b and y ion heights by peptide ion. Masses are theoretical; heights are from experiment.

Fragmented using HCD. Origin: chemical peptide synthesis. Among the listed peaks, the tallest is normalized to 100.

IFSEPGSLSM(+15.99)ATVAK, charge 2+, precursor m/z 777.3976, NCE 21
{147.113, 2} [y(1)]
{218.150, 7} [y(2)]
{261.160, 37} [b(2)]
{317.218, 5} [y(3)]
{348.192, 14} [b(3)]
{477.234, 47} [b(4)]
{539.284, 65} [y(11)++]
{603.805, 7} [y(12)++]
{647.321, 19} [y(13)++]
{718.341, 2} [b(7)]
{720.856, 12} [y(14)++]
{723.371, 12} [y(7)]
{831.425, 5} [b(8)]
{836.455, 5} [y(8)]
{923.487, 2} [y(9)]
{980.508, 5} [y(10)]
{1077.561, 100} [y(11)]
{1206.604, 5} [y(12)]
{1293.635, 19} [y(13)]

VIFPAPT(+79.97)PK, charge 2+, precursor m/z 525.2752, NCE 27
{147.113, 2} [y(1)]
{213.160, 69} [b(2)]
{244.166, 7} [y(2)]
{345.665, 28} [y(6)++]
{360.228, 9} [b(3)]
{419.199, 51} [y(7)++]
{522.232, 12} [y(4)]
{593.269, 10} [y(5)]
{690.322, 100} [y(6)]
{837.391, 69} [y(7)]
{950.475, 5} [y(8)]

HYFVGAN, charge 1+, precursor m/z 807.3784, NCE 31
{133.061, 9} [y(1)]
{204.098, 2} [y(2)]
{261.119, 10} [y(3)]
{301.130, 100} [b(2)]
{360.188, 5} [y(4)]
{448.198, 45} [b(3)]
{507.256, 8} [y(5)]
{547.266, 24} [b(4)]
{604.288, 11} [b(5)]
{675.325, 13} [b(6)]

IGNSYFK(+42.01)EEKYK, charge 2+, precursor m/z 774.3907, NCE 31
{147.113, 21} [y(1)]
{171.113, 18} [b(2)]
{285.156, 16} [b(3)]
{310.176, 33} [y(2)]
{372.188, 14} [b(4)]
{438.271, 24} [y(3)]
{507.269, 13} [y(7)++]
{567.314, 26} [y(4)]
{588.800, 13} [y(8)++]
{632.316, 22} [y(9)++]
{682.320, 3} [b(6)]
{689.338, 37} [y(10)++]
{696.356, 31} [y(5)]
{717.849, 66} [y(11)++]
{866.462, 53} [y(6)]
{1013.530, 100} [y(7)]
{1176.594, 58} [y(8)]
{1263.626, 40} [y(9)]
{1377.668, 10} [y(10)]
{1401.668, 4} [b(11)]
{1434.690, 20} [y(11)]

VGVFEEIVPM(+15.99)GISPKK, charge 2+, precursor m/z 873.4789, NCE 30
{147.113, 2} [y(1)]
{256.166, 5} [b(3)]
{372.261, 3} [y(3)]
{403.234, 2} [b(4)]
{459.293, 4} [y(4)]
{532.277, 3} [b(5)]
{661.319, 6} [b(6)]
{672.366, 2} [y(12)++]
{745.900, 4} [y(13)++]
{774.403, 10} [b(7)]
{795.434, 1} [y(14)++]
{873.472, 100} [b(8)]
{972.555, 12} [y(9)]
{1085.639, 8} [y(10)]
{1174.581, 2} [b(11)]
{1214.681, 7} [y(11)]
{1343.724, 5} [y(12)]
{1471.750, 3} [b(14)]
{1490.792, 2} [y(13)]

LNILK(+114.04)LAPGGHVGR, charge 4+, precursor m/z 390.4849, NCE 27
{175.119, 1} [y(1)]
{227.126, 5} [y(7)+++]
{228.134, 24} [b(2)]
{232.140, 4} [y(2)]
{234.638, 3} [y(4)++]
{263.148, 3} [y(5)++]
{291.659, 9} [y(6)++]
{331.209, 6} [y(3)]
{340.185, 100} [y(7)++]
{341.218, 11} [b(3)]
{369.212, 4} [y(10)+++]
{375.704, 12} [y(8)++]
{406.907, 4} [y(11)+++]
{432.246, 2} [y(9)++]
{444.602, 2} [y(12)+++]
{454.302, 3} [b(4)]
{468.268, 2} [y(4)]
{525.289, 6} [y(5)]
{553.315, 2} [y(10)++]
{582.311, 23} [y(6)]
{609.857, 2} [y(11)++]
{679.363, 10} [y(7)]
{696.440, 3} [b(5)]
{750.401, 3} [y(8)]
{809.524, 1} [b(6)]
{863.485, 2} [y(9)]

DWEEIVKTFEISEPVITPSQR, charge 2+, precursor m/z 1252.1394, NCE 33
{175.119, 8} [y(1)]
{302.114, 31} [b(2)]
{431.156, 31} [b(3)]
{487.262, 40} [y(4)]
{560.199, 100} [b(4)]
{588.310, 35} [y(5)]
{673.283, 48} [b(5)]
{701.394, 16} [y(6)]
{772.351, 23} [b(6)]
{866.467, 20} [y(15)++]
{897.515, 75} [y(8)]
{916.002, 4} [y(16)++]
{972.544, 4} [y(17)++]
{1001.494, 21} [b(8)]
{1026.558, 19} [y(9)]
{1037.065, 4} [y(18)++]
{1101.586, 3} [y(19)++]
{1113.590, 48} [y(10)]
{1194.626, 5} [y(20)++]
{1226.674, 33} [y(11)]
{1355.717, 23} [y(12)]
{1390.689, 3} [b(11)]
{1502.785, 28} [y(13)]
{1603.833, 33} [y(14)]
{1731.928, 8} [y(15)]